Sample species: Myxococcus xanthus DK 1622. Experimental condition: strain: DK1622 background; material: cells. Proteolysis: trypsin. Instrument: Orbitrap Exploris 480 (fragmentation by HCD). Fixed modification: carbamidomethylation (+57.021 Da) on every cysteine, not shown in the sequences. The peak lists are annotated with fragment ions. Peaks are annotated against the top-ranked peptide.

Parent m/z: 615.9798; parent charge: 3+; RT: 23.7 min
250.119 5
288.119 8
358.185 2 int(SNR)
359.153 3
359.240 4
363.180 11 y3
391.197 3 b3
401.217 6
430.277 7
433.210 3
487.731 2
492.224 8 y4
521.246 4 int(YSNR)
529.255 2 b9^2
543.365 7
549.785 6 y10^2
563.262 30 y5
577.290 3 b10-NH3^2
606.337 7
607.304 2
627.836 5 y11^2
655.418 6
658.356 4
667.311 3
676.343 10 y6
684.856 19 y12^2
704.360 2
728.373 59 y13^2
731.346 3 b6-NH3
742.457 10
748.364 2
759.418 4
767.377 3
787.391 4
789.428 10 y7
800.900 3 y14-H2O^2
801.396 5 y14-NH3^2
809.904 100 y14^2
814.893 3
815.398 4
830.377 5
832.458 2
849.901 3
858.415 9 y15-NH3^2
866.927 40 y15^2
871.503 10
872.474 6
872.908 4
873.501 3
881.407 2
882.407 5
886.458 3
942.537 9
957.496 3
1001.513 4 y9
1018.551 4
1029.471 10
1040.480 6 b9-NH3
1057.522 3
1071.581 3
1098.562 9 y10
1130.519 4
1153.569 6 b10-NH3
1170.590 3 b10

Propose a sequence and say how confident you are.
1) LNYSNRPPDLIAEGMR (prob. 99%)

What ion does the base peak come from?
m/z: 809.904 | Ion: y14^2 | Description: the last 14 residues (YSNRPPDLIAEGMR), charge 2+

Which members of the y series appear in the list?
y3, y4, y5, y6, y7, y9, y10, y11, y12, y13, y14 and y15.

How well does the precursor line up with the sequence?
The calculated value is m/z 615.9807, and the resulting error is -1.5 ppm.